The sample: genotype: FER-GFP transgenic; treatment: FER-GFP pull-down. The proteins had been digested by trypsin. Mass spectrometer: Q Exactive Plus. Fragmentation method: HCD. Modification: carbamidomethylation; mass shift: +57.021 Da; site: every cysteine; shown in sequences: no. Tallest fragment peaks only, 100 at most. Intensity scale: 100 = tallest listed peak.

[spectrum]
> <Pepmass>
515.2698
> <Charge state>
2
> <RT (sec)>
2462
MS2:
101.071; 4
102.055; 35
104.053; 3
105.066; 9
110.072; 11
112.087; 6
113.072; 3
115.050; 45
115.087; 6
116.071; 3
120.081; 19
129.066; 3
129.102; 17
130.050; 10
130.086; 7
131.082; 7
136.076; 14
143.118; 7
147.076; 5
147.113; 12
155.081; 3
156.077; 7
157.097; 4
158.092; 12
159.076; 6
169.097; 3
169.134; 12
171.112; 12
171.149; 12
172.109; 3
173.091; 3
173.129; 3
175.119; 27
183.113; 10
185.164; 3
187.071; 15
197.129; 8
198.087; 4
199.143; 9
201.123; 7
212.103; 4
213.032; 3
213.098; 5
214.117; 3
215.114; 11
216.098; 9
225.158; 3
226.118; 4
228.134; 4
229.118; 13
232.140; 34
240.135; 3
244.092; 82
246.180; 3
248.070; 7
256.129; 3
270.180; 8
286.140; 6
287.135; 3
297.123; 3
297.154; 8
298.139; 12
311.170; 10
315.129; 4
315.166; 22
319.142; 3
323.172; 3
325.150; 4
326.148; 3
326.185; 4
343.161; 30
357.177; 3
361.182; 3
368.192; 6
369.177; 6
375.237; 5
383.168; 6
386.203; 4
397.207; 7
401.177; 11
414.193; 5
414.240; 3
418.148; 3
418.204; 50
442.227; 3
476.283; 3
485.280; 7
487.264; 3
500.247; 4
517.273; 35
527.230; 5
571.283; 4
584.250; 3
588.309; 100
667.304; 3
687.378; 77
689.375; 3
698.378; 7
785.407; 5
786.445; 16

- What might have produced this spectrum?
  GGEVVAVGEGR
Certainty: firm, 99%

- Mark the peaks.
  588.309 [y6], 244.092 [b3], 687.378 [y7], 418.204 [y4], 115.050 [b2], 517.273 [y5], 102.055 [imm(E)], 232.140 [y2], 343.161 [b4], 175.119 [y1], 315.166 [a4], 129.102 [int. VG-CO], 786.445 [y8], 187.071 [int. GE], 229.118 [int. EV], 171.112 [int. VA], 158.092 [y1-NH3], 171.149 [int. VV-CO], 401.177 [y4-NH3], 215.114 [y2-NH3], 199.143 [int. VV], 216.098 [a3], 270.180 [int. VVA], 201.123 [int. EV-CO], 143.118 [int. VA-CO], 112.087 [imm(R-NH3)], 286.140 [int. GEV], 159.076 [int. GE-CO], 325.150 [b4-H2O], 228.134 [int. AVG], 500.247 [y5-NH3], 571.283 [y6-NH3], 157.097 [int. VG], 442.227 [b5], 361.182 [y3], 357.177 [int. AVGE]

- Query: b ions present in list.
  b2, b3, b4 and b5.

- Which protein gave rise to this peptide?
  20 kDa chaperonin, chloroplastic (CPN20, O65282), residues 96 to 106.